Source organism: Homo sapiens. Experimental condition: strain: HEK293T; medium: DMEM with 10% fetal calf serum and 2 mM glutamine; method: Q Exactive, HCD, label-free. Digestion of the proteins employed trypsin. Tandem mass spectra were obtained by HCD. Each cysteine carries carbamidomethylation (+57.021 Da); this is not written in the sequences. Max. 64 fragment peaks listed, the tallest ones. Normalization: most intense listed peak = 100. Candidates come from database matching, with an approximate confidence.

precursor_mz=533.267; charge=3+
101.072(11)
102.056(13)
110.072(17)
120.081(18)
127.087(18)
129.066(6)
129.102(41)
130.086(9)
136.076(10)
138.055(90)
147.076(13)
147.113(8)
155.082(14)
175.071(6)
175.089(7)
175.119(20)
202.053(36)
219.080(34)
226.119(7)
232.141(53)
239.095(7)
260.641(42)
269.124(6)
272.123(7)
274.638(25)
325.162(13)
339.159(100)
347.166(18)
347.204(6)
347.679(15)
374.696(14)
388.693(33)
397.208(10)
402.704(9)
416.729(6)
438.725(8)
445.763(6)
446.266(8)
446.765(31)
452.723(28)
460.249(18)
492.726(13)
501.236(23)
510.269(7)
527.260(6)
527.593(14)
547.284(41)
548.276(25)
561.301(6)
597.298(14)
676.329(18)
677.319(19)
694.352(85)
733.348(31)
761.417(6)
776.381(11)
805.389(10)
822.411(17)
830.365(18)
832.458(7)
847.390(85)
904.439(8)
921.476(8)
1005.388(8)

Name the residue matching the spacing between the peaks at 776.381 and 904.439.
The difference is 128.058, which corresponds to glutamine (Q), residue mass 128.059.

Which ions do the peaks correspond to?
175.119,y1+ +R
347.204,y3+ +AT
510.269,y4+ +Y
597.298,y5+ +S
694.352,y6+ +P
347.679,y6++
822.411,y7+ +Q
921.476,y8+ +V
274.638,b4++
339.159,b5++ +E
776.381,b6+ +V
388.693,b6++
904.439,b7+ +Q
452.723,b7++
805.389,y7-NH3+
402.704,y7-H2O++
527.260,precursor-H2O+++
527.593,precursor-NH3+++
101.072,imm(Q)
102.056,imm(E)
110.072,imm(H)
136.076,imm(Y)

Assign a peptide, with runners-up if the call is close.
(carb)-RNPHEVQPSYATR [confident, 99%]